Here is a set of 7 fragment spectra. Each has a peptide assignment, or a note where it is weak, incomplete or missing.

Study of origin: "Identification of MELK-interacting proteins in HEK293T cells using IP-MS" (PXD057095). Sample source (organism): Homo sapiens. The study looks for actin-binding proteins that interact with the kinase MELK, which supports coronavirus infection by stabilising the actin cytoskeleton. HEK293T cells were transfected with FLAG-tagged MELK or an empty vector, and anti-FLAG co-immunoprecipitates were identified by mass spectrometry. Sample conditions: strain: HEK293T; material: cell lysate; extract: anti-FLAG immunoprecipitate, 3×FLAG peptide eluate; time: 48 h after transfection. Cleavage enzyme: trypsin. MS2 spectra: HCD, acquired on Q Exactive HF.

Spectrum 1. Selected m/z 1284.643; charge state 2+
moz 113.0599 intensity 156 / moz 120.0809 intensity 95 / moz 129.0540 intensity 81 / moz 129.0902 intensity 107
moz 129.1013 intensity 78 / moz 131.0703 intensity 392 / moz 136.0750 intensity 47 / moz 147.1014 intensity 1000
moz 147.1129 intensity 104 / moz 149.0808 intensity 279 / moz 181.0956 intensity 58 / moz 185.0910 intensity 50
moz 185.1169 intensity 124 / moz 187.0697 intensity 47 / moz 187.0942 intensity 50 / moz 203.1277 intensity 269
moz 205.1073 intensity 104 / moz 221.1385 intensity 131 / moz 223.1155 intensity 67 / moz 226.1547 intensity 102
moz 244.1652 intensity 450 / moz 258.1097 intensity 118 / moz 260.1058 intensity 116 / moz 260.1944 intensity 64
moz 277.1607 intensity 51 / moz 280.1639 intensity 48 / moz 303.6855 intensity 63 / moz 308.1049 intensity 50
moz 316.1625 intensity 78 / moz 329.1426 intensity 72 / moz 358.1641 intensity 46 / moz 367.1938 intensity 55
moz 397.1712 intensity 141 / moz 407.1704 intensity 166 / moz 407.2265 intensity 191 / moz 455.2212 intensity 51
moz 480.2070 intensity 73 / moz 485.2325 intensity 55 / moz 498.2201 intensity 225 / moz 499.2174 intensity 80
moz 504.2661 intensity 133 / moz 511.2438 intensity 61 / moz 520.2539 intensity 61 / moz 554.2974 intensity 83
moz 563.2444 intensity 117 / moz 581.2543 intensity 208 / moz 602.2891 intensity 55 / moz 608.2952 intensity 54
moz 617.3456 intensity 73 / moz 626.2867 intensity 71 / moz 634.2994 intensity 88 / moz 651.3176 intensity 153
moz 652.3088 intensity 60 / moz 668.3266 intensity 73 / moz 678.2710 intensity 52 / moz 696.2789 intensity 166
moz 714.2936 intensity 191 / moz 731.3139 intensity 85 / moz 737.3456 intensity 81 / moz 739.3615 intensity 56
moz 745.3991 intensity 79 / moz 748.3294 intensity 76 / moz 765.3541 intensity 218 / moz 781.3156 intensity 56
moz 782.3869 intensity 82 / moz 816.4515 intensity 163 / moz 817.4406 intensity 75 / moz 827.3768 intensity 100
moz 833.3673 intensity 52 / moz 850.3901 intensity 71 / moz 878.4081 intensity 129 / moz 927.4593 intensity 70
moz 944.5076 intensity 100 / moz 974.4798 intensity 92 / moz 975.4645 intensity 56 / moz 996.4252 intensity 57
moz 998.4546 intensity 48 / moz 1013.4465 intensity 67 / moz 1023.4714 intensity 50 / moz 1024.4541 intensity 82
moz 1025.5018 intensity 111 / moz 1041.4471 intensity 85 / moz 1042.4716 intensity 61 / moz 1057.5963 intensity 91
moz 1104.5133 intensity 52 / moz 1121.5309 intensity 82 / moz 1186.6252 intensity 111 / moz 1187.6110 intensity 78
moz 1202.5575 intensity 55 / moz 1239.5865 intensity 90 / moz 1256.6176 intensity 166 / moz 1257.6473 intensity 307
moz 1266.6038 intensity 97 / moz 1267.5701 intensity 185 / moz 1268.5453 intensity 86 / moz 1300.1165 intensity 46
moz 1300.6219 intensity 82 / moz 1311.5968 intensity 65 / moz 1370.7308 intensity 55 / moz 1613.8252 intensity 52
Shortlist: {"LD[-18.0106]GETTDLQDQIAELQAQIDELK": "possible", "LDGE[-18.0106]TTDLQDQIAELQAQIDELK": "unlikely"}
Species: Homo sapiens
Marked peaks for the leading candidate: [(129.1013, "y1-H2O"), (147.1129, "y1"), (260.1944, "y2"), (397.1712, "b4"), (480.2070, "b5-H2O"), (485.2325, "internal-LQDQ"), (498.2201, "b5"), (504.2661, "y4"), (581.2543, "b6-H2O"), (617.3456, "y5"), (696.2789, "b7-H2O"), (714.2936, "b7"), (745.3991, "y6"), (816.4515, "y7"), (827.3768, "b8"), (944.5076, "y8"), (1057.5963, "y9"), (1186.6252, "y10"), (1257.6473, "y11"), (1311.5968, "b12"), (1370.7308, "y12"), (1613.8252, "y14")]

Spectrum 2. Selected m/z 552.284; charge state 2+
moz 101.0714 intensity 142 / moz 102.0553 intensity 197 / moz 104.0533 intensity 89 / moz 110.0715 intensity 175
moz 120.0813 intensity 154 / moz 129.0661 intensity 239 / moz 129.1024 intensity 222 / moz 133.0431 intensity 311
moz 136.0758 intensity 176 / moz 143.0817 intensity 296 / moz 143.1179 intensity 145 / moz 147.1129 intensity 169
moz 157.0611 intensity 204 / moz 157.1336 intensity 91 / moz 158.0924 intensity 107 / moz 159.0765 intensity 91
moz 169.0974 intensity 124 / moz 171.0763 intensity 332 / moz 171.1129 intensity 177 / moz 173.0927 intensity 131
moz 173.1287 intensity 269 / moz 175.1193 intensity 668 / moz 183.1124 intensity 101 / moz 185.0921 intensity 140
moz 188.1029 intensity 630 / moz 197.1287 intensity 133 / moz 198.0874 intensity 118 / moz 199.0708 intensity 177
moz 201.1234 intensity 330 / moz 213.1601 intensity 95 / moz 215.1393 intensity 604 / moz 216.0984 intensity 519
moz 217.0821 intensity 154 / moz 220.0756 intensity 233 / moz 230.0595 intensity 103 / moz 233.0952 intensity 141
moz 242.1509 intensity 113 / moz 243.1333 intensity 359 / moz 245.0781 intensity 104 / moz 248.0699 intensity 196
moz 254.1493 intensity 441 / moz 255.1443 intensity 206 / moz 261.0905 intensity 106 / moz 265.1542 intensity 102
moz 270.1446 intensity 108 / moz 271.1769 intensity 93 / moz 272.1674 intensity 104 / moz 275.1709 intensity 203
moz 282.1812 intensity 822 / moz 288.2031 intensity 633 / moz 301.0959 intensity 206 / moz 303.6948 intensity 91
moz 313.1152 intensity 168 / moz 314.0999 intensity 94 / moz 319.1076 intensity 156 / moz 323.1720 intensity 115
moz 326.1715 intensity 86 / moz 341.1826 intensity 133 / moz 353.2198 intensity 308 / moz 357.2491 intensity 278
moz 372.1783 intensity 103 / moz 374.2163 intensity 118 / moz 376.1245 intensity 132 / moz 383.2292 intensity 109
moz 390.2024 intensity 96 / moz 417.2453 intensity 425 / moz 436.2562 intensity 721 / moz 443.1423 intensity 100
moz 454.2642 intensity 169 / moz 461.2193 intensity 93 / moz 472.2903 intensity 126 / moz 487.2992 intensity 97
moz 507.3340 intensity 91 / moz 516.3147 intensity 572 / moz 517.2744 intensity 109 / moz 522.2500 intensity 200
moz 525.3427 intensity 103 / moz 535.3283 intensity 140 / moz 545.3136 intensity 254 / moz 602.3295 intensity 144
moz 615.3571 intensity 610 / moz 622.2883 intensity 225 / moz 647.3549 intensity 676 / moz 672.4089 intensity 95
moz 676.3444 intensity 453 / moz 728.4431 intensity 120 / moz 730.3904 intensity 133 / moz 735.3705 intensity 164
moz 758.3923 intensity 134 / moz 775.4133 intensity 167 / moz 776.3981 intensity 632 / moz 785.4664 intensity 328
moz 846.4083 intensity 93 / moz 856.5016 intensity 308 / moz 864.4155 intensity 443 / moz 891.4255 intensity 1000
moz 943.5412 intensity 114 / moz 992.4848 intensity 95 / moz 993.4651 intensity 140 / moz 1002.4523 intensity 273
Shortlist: {"C[+57.0215]SAGLGALAQR": "confident"}
Monoisotopic mass: 1102.5553 Da
Species: Homo sapiens
Marked peaks: [(101.0714, "imm(Q)"), (133.0431, "a1"), (158.0924, "y1-NH3"), (175.1193, "y1"), (220.0756, "a2"), (230.0595, "b2-H2O"), (248.0699, "b2"), (301.0959, "b3-H2O"), (319.1076, "b3"), (374.2163, "y3"), (376.1245, "b4"), (487.2992, "y4"), (615.3571, "y6"), (728.4431, "y7"), (785.4664, "y8"), (856.5016, "y9"), (943.5412, "y10")]

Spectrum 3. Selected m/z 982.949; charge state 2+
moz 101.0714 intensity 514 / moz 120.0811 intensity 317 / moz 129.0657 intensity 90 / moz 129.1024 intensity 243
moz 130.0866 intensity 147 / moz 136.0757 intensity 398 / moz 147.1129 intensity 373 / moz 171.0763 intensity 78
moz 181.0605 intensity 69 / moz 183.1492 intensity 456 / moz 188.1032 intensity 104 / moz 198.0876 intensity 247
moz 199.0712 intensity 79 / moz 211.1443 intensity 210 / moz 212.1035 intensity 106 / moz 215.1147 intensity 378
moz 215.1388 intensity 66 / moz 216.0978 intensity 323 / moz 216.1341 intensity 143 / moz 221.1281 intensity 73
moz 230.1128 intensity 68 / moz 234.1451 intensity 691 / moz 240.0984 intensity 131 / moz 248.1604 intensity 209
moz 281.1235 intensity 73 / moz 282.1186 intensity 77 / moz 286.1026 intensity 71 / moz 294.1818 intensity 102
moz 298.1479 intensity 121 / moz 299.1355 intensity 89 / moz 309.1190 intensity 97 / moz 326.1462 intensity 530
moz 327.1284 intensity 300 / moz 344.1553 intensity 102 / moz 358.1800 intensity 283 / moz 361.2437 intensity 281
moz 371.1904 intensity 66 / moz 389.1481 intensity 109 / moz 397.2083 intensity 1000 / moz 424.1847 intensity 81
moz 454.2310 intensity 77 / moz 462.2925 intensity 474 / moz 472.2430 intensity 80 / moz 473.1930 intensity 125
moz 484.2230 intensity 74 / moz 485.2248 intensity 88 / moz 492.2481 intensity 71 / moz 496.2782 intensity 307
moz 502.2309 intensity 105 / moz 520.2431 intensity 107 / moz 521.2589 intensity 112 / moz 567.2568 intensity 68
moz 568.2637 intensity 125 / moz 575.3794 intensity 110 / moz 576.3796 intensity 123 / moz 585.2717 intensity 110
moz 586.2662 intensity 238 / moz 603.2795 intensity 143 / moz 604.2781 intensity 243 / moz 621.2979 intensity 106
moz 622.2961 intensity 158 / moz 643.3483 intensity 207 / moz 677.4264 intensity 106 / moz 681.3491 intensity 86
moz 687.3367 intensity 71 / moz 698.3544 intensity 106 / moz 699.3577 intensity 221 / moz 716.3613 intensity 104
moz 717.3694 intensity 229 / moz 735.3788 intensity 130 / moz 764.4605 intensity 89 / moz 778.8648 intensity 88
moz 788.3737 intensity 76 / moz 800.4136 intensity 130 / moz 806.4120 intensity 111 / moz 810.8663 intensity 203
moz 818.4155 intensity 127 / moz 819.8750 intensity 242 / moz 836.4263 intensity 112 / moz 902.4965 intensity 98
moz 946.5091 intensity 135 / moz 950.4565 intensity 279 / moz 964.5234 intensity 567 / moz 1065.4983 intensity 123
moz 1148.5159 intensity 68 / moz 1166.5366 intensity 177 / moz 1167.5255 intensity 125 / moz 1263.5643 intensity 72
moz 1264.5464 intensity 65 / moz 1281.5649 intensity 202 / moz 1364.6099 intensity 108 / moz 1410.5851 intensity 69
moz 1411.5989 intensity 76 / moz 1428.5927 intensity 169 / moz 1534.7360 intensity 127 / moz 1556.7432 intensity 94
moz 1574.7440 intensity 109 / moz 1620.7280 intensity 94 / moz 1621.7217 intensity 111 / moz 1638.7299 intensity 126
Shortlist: {"NTQPIMNTN[+0.9840]GSYFVYSK": "probable"}
Monoisotopic mass: 1963.8986 Da
Marked peaks: [(101.0714, "imm(Q)"), (120.0811, "imm(F)"), (129.1024, "y1-H2O"), (130.0866, "y1-NH3"), (136.0757, "imm(Y)"), (147.1129, "y1"), (188.1032, "a2"), (198.0876, "b2-H2O"), (199.0712, "b2-NH3"), (216.0978, "b2"), (216.1341, "y2-H2O"), (234.1451, "y2"), (326.1462, "b3-H2O"), (327.1284, "b3-NH3"), (344.1553, "b3"), (397.2083, "y3"), (424.1847, "b4-NH3"), (496.2782, "y4"), (643.3483, "y5"), (806.4120, "y6"), (950.4565, "y8"), (1065.4983, "y9"), (1148.5159, "y10-H2O"), (1166.5366, "y10"), (1263.5643, "y11-NH3"), (1411.5989, "y12")]

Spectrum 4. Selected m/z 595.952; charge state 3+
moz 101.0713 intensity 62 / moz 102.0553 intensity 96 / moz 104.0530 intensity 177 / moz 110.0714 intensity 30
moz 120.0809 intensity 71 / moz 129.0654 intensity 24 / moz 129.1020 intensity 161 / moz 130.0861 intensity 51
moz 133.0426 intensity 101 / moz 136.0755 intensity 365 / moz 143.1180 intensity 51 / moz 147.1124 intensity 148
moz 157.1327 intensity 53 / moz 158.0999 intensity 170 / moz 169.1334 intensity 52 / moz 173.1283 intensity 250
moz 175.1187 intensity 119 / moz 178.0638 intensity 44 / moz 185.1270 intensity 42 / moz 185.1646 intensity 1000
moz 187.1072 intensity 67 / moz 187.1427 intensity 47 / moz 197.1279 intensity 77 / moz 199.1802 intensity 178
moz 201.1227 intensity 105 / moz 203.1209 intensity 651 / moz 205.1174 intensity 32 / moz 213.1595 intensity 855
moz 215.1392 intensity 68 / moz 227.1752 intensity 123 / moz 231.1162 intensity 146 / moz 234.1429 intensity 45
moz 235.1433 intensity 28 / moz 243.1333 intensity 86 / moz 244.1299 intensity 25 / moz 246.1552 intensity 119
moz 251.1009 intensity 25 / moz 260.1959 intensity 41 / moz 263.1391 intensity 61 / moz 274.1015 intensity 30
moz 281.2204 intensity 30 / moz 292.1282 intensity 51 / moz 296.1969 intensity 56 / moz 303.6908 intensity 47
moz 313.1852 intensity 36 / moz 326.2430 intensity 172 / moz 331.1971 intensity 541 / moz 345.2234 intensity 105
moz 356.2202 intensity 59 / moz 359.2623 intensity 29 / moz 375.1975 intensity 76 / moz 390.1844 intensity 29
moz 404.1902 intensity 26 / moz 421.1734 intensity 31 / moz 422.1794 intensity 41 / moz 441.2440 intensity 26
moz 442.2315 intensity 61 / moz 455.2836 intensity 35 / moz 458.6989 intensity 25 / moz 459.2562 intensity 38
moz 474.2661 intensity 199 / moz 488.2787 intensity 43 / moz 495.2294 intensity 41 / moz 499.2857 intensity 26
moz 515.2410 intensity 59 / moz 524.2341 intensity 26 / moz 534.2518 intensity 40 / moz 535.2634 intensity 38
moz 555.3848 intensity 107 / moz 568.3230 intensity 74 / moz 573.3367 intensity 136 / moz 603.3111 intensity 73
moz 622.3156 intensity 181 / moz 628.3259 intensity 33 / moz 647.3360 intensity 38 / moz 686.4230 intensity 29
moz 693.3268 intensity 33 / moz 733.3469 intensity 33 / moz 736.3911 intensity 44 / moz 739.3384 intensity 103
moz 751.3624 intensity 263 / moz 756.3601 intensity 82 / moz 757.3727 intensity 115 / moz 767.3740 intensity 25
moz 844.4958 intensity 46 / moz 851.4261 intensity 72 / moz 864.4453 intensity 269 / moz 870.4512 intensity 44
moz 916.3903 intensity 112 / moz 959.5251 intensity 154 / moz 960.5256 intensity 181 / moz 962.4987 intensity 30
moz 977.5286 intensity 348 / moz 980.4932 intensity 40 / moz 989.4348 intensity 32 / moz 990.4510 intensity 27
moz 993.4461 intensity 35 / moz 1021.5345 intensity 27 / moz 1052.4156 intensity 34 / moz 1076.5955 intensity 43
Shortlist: {"KQELEEIC[+57.0215]H[+15.9949]DLEAR": "possible"}
Marked peaks: [(101.0713, "imm(Q)"), (102.0553, "imm(E)"), (110.0714, "imm(H)"), (133.0426, "imm(C(cam))"), (175.1187, "y1"), (246.1552, "y2"), (375.1975, "y3"), (458.6989, "y7 2+"), (488.2787, "y4"), (499.2857, "b4"), (515.2410, "y8 2+"), (603.3111, "y5"), (628.3259, "b5"), (739.3384, "y6-NH3"), (756.3601, "y6"), (757.3727, "b6"), (870.4512, "b7"), (916.3903, "y7")]

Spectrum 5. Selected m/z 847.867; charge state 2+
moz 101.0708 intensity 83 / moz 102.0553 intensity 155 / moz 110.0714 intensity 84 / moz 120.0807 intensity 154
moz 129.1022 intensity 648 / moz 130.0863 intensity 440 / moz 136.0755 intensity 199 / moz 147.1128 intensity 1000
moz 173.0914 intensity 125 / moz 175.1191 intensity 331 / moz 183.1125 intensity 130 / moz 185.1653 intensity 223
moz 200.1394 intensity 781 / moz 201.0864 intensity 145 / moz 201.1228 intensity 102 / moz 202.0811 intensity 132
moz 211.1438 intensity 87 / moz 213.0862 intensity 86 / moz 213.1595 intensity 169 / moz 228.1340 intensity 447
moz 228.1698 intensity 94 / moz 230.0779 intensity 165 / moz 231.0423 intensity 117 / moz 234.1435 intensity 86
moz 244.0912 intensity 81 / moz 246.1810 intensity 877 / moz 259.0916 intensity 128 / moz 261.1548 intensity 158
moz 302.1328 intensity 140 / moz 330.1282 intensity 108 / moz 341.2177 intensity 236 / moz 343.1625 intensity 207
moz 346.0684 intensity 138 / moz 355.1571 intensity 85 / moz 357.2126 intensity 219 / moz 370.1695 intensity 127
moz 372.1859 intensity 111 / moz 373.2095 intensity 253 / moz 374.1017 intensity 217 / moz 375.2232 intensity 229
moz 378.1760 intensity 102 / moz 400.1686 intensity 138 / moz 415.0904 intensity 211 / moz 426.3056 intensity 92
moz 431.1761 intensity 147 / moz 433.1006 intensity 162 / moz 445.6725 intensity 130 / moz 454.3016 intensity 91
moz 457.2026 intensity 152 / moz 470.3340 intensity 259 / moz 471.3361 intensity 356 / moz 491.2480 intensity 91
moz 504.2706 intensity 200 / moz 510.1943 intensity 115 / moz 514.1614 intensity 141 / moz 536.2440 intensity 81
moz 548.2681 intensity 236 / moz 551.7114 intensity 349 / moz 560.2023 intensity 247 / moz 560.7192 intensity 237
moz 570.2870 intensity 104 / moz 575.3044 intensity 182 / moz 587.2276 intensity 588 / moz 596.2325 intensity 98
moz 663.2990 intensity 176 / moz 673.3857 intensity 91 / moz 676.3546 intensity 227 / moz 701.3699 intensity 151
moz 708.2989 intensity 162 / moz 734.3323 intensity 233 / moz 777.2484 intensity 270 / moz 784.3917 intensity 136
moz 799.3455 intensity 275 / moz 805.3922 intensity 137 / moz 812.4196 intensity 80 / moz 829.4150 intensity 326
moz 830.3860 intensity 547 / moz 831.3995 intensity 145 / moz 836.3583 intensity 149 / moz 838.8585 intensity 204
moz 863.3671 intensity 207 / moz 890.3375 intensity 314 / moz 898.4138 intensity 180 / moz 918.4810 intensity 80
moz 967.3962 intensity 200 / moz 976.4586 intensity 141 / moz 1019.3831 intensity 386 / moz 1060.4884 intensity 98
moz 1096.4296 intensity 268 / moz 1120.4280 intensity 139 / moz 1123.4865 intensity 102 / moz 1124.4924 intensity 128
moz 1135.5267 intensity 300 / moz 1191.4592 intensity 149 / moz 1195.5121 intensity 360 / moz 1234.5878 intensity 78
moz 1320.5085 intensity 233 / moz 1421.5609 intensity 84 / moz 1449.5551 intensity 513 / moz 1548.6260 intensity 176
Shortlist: {"M[+15.9949]ED[-18.0106]SVGC[+57.0215]LETAEEVK": "possible", "M[+15.9949]E[-18.0106]DSVGC[+57.0215]LETAEEVK": "unlikely"}
Species: Homo sapiens
Marked peaks for the leading candidate: [(102.0553, "imm(E)"), (129.1022, "y1-H2O"), (130.0863, "y1-NH3"), (147.1128, "y1"), (213.0862, "b2-CH4SO"), (228.1698, "y2-H2O"), (246.1810, "y2"), (302.1328, "internal-ETA"), (330.1282, "internal-AEE"), (357.2126, "y3-H2O"), (374.1017, "b3"), (375.2232, "y3"), (431.1761, "internal-ETAE"), (504.2706, "y4"), (560.2023, "b5"), (575.3044, "y5"), (676.3546, "y6"), (777.2484, "b7"), (805.3922, "y7"), (838.8585, "p-H2O 2+"), (890.3375, "b8"), (918.4810, "y8"), (1019.3831, "b9"), (1060.4884, "y9-H2O"), (1120.4280, "b10"), (1135.5267, "y10"), (1191.4592, "b11"), (1234.5878, "y11"), (1320.5085, "b12"), (1421.5609, "a13"), (1449.5551, "b13"), (1548.6260, "b14")]

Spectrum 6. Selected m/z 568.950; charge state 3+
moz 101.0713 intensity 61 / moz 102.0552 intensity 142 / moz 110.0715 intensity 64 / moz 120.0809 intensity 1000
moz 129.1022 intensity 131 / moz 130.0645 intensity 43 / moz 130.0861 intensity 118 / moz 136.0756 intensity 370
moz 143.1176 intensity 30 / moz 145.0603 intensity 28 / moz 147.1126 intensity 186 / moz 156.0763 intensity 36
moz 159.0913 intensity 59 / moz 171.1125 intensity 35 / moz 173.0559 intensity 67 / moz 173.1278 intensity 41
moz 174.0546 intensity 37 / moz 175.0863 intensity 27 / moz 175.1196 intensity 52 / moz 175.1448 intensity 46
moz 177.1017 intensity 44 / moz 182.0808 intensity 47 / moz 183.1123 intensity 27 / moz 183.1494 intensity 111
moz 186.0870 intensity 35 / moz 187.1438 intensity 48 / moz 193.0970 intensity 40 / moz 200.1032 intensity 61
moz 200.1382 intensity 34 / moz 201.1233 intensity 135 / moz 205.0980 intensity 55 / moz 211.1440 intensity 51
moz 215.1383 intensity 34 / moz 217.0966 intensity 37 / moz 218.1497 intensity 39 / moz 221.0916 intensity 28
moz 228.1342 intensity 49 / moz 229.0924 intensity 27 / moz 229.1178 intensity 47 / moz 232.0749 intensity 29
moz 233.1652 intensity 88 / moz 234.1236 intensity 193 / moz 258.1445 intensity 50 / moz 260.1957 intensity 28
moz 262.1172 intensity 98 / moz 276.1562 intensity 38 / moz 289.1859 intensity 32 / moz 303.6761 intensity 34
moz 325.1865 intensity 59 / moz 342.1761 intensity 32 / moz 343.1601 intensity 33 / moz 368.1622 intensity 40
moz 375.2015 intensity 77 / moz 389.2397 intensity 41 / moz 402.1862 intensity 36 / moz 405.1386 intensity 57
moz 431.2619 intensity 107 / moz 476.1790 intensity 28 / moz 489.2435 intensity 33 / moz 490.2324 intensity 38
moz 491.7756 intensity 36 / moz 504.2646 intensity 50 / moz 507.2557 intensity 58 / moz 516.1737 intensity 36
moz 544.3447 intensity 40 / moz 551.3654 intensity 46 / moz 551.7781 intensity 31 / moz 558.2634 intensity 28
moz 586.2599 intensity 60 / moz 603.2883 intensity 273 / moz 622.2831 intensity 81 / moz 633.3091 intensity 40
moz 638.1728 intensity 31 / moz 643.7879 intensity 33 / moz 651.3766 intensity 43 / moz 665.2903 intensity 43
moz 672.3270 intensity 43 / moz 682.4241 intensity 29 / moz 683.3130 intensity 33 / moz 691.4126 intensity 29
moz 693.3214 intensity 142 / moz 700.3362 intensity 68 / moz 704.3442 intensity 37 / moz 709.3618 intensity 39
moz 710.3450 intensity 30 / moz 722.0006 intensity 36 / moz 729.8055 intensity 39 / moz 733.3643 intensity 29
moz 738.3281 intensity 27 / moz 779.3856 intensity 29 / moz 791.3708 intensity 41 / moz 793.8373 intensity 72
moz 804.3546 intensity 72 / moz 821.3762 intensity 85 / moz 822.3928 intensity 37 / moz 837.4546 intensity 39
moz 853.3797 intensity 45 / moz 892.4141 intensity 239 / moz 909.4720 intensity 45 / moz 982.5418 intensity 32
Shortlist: {"NFINNPLAQADW[+31.9898]AAK": "probable"}
Monoisotopic mass: 1703.8267 Da
Species: Homo sapiens
Marked peaks: [(101.0713, "imm(Q)"), (120.0809, "imm(F)"), (129.1022, "y1-H2O"), (130.0861, "y1-NH3"), (147.1126, "y1"), (159.0913, "imm(W)"), (183.1494, "internal-PL-CO"), (200.1032, "internal-AQ"), (200.1382, "y2-H2O"), (201.1233, "y2-NH3"), (211.1440, "internal-PL"), (218.1497, "y2"), (228.1342, "internal-IN"), (229.0924, "internal-NN"), (234.1236, "a2"), (262.1172, "b2"), (289.1859, "y3"), (325.1865, "internal-NPL"), (342.1761, "internal-INN"), (375.2015, "b3"), (402.1862, "y7-H2O 2+"), (405.1386, "internal-ADW[+31.9898]"), (476.1790, "internal-ADW[+31.9898]A"), (489.2435, "b4"), (490.2324, "y4-NH3"), (507.2557, "y4"), (551.7781, "y10 2+"), (586.2599, "b5-NH3"), (603.2883, "b5"), (622.2831, "y5"), (683.3130, "b6-NH3"), (693.3214, "y6"), (700.3362, "b6"), (804.3546, "y7-NH3"), (821.3762, "y7"), (892.4141, "y8")]

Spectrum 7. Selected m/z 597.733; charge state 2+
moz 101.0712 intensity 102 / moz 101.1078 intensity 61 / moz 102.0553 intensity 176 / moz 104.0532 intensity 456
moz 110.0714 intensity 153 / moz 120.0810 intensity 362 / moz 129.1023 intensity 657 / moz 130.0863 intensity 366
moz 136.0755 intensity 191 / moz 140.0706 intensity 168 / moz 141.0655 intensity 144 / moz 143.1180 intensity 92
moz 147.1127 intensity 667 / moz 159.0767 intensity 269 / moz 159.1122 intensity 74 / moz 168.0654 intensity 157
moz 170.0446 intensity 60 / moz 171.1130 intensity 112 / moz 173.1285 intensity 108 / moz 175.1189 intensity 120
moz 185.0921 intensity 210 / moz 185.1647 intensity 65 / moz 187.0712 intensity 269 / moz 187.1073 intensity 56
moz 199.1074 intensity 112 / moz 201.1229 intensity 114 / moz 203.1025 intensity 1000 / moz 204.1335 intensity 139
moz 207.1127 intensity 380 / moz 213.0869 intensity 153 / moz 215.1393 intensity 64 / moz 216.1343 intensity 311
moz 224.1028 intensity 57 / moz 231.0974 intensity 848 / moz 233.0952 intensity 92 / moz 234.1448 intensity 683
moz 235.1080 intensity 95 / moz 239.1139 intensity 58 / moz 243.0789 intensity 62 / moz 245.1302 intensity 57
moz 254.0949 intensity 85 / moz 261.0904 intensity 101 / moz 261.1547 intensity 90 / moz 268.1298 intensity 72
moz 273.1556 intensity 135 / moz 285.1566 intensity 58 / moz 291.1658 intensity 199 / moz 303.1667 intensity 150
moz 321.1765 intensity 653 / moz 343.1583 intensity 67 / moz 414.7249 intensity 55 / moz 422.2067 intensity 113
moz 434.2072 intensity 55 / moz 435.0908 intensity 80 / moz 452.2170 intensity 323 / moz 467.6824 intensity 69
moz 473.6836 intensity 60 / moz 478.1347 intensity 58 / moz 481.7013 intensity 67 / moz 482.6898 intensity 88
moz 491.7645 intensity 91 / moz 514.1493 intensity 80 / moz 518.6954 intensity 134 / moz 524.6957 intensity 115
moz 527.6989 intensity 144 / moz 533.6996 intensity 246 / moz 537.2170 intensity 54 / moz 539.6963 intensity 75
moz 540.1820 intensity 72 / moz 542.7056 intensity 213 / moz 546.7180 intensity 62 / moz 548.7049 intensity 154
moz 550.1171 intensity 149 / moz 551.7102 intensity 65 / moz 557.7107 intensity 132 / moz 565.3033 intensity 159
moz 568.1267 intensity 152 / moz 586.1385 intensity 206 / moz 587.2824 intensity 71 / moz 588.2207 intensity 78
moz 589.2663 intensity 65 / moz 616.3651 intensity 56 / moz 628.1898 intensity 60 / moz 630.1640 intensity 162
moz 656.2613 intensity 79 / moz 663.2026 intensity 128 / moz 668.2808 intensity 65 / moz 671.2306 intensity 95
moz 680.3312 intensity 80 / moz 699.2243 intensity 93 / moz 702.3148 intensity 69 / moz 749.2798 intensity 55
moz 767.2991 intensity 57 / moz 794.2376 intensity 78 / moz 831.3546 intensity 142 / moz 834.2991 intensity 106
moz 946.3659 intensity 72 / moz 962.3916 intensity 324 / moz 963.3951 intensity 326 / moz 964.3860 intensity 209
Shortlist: {"TEMEDLMSSK with an aluminium ion in place of three protons (+23.958 Da); the site is not settled": "probable"}
Species: Homo sapiens
Marked peaks: [(101.1078, "imm(K)"), (102.0553, "imm(E)"), (104.0532, "imm(M)"), (129.1023, "y1-H2O"), (130.0863, "y1-NH3"), (147.1127, "y1"), (203.1025, "a2"), (213.0869, "b2-H2O"), (216.1343, "y2-H2O"), (231.0974, "b2"), (234.1448, "y2"), (303.1667, "y3-H2O"), (321.1765, "y3"), (434.2072, "y4-H2O"), (452.2170, "y4"), (473.6836, "y8-H2O 2+"), (482.6898, "y8 2+"), (565.3033, "y5"), (630.1640, "b5"), (680.3312, "y6"), (946.3659, "y8-H2O")]